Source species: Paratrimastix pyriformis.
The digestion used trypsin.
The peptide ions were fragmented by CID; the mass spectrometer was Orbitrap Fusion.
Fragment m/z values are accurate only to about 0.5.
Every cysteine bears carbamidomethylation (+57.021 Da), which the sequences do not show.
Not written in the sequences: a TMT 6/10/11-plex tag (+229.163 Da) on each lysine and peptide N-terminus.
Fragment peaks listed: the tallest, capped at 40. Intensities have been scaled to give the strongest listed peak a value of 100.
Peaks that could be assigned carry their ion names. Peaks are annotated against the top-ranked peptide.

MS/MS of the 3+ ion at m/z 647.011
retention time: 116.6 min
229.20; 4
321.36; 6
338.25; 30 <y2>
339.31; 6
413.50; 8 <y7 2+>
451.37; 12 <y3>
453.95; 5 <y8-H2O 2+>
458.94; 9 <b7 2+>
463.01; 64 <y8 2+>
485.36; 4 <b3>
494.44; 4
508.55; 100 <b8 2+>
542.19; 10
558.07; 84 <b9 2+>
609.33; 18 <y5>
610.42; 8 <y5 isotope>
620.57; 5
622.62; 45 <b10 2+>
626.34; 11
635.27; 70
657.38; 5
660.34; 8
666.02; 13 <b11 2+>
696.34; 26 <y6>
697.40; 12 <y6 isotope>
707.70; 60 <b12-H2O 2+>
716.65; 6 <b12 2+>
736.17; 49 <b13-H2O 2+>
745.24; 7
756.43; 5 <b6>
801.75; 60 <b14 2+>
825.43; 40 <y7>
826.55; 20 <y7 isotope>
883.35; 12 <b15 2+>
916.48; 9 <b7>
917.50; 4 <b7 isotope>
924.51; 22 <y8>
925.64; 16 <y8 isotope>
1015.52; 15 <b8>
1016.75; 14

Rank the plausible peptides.
1. AALGVDCVVESTGIYR 99%

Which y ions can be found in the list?
y2, y3, y5, y6, y7 and y8.

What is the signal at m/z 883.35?
The peak at m/z 883.35 comes from b15 2+, that is, the first 15 residues (AALGVDCVVESTGIY), charge 2+.

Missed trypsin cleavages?
No, none.

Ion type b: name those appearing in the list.
b3, b6, b7, b8, b9, b10, b11, b12, b14 and b15.